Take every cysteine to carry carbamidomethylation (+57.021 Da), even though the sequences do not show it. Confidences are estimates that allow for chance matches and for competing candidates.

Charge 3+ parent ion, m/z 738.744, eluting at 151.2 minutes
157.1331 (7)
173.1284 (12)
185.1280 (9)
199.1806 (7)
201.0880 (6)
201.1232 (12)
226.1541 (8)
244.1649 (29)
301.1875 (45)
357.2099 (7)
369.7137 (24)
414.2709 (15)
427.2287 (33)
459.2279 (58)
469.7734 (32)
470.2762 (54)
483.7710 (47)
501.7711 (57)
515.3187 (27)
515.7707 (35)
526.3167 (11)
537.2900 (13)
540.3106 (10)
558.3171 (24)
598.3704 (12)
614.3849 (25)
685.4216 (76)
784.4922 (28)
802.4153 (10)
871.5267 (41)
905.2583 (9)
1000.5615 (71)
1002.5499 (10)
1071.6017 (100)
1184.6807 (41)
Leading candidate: RALEKGM[Oxidation]DILAESVAVTLGPK
Confidence in the match: secure
Runners-up: -
Calculated monoisotopic mass: 2213.2090 Da | Intensity explained: 72% | Backbone bonds with an ion: 15 of 20 | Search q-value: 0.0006 | Order not fixed by the main ion series: R1-E4, G6-M7, P20-K21
Peak annotations:
int(AL-CO) 157.1331
int(VT-CO) 173.1284
int(AL) 185.1280
int(AE) 201.0880
int(VT) 201.1232
y2-H2O 226.1541
y2 244.1649
y3 301.1875
int(SVAV) 357.2099
y4 414.2709
b8²⁺ 459.2279
b4 470.2762
y5 515.3187
b9²⁺ 515.7707
b5 598.3704
y6 614.3849
y7 685.4216
y8 784.4922
b7 802.4153
y9 871.5267
y10 1000.5615
y11 1071.6017
y12 1184.6807

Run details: Digestion: trypsin. Which instrument? Q Exactive HF.